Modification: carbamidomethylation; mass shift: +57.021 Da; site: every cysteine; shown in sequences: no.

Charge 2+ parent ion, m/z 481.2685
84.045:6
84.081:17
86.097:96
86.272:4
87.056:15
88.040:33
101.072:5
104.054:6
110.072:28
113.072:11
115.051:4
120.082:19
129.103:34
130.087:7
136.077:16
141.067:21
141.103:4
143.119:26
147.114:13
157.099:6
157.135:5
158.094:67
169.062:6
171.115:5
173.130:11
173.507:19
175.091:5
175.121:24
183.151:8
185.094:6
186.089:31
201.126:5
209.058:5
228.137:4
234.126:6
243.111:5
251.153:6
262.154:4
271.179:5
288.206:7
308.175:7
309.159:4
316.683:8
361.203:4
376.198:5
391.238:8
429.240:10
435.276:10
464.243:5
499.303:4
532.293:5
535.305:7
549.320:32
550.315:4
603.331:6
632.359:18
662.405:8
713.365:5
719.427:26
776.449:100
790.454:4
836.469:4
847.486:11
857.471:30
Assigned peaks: Imm-L/I at 86.097, a1 at 87.056, int. GG at 115.051, Imm-F at 120.082, int. GL-CO at 143.119, a2 at 158.094, b2-NH3 at 169.062, int. GL at 171.115, y1 at 175.121, b2 at 186.089, int. LN at 228.137, b3 at 243.111, y2-NH3 at 271.179, y2 at 288.206, y3 at 435.276, y4-NH3 at 532.293, y4 at 549.320, y5 at 662.405, y6 at 719.427, y7 at 776.449, y8 at 847.486
Candidate peptides: {"NAGGLNFLR": 0.99}
Mods: none
Molecular formula: C42H68N14O12
Theoretical neutral mass: 960.5141 Da
Mass error: +8.7 ppm
From protein: D-2-hydroxyglutarate--pyruvate transhydrogenase DLD3 (DLD3, P39976)
Protein positions: 175-183
Species: Saccharomyces cerevisiae
Residues whose order the peaks leave open: none

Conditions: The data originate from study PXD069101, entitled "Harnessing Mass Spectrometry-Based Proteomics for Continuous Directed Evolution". The analysed material came from Saccharomyces cerevisiae. Sample conditions: method: nano C18 LC, Orbitrap Fusion DDA, label-free. The digest was prepared with trypsin. Fragmentation type: HCD.